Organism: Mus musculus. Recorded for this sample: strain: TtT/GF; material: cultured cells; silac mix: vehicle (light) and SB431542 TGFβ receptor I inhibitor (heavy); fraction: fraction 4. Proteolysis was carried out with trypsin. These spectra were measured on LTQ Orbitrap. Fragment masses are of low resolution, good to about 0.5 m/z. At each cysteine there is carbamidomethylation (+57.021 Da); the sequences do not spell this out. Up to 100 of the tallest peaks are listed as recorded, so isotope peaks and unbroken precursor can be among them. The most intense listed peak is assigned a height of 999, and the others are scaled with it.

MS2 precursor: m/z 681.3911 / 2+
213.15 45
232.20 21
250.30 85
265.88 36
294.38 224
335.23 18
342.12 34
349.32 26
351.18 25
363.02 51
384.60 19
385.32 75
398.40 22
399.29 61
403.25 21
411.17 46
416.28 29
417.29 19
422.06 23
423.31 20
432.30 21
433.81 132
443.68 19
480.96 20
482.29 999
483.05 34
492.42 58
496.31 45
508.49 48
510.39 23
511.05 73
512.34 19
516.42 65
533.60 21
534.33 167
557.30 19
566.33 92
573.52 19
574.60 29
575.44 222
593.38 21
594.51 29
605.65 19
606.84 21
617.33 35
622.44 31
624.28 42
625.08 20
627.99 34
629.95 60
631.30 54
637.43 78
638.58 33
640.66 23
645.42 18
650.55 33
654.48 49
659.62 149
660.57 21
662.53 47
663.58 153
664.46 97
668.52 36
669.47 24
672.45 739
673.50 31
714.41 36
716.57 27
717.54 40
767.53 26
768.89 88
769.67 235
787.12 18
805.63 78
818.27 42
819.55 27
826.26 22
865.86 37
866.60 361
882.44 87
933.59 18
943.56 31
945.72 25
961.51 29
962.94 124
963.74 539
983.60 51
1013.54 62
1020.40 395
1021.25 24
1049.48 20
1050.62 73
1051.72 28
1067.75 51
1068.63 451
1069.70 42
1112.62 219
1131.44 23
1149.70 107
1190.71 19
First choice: LVEGPPPPPEVPK[Label:13C(6)]
Certainty: 99%
PTMs: a heavy SILAC label on K13; Error: -1.6 ppm; Explained intensity: 40%; Protein match: Large ribosomal subunit protein uL22m (Mrpl22, Q8BU88); Species: Mus musculus; Neutral mass: 1360.768 Da
Peak annotations:
m/z 250.30: y2
m/z 349.32: y3
m/z 769.67: y7
m/z 866.60: y8
m/z 433.81: y8++
m/z 963.74: y9
m/z 482.29: y9++
m/z 1149.70: y11
m/z 213.15: b2
m/z 399.29: b4
m/z 496.31: b5
m/z 593.38: b6
m/z 1013.54: b10
m/z 1112.62: b11
m/z 654.48: y6-H2O
m/z 945.72: y9-H2O
m/z 566.33: y11-H2O++
m/z 575.44: y5 or b6-H2O